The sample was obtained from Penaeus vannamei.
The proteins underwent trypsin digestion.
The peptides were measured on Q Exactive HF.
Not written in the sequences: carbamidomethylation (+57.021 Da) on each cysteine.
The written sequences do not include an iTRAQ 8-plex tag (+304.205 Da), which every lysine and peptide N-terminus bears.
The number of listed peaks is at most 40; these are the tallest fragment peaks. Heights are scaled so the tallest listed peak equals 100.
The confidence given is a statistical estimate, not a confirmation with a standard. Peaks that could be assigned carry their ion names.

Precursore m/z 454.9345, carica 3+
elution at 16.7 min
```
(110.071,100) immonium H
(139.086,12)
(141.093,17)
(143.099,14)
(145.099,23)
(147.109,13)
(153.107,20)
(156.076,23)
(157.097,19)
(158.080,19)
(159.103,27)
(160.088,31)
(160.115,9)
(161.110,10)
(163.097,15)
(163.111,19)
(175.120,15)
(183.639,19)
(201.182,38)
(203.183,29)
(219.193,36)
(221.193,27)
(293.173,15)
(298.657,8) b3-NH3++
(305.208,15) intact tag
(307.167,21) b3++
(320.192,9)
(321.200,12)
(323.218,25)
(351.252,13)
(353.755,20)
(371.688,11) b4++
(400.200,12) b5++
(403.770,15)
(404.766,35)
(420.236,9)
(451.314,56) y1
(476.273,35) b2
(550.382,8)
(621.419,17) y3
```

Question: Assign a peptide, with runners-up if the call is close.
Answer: GNHEGLK
Est. probability: 98%

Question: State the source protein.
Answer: Hemocyanin (C7M84_018725, A0A3R7P7W3), residues 586 to 592.

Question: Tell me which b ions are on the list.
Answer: b2, b3, b4 and b5.